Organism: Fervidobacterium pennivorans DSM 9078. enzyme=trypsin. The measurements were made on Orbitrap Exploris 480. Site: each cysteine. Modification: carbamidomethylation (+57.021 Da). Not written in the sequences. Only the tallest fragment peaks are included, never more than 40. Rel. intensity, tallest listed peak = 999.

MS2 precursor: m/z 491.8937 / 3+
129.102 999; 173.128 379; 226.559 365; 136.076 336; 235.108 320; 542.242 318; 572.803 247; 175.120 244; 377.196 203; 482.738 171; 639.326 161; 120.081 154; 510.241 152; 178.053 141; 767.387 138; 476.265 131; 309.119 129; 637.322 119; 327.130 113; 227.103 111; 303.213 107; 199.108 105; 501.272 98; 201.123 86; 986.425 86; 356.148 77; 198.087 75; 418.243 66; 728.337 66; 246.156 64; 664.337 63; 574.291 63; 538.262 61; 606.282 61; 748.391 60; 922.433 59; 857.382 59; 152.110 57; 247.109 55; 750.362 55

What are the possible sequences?
DFKPEEYM(+15.99)DRK
Conf.: 99%

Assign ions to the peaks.
120.081 -> F immonium | 129.102 -> y1-H2O | 136.076 -> Y immonium | 152.110 -> y2^2 | 235.108 -> a2 | 303.213 -> y2 | 356.148 -> internal PEE | 418.243 -> y3 | 510.241 -> y8-CH4SO^2 | 542.242 -> y8^2 | 574.291 -> y9-CH4SO^2 | 606.282 -> y9^2 | 664.337 -> y5-CH4SO | 728.337 -> y5 | 857.382 -> y6 | 986.425 -> y7

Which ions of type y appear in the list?
y2, y3, y5, y6, y7, y8 and y9.

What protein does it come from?
3-oxoacyl-[acyl-carrier-protein] synthase 2 (Ferpe_0891, H9UBW0), residues 55 to 65.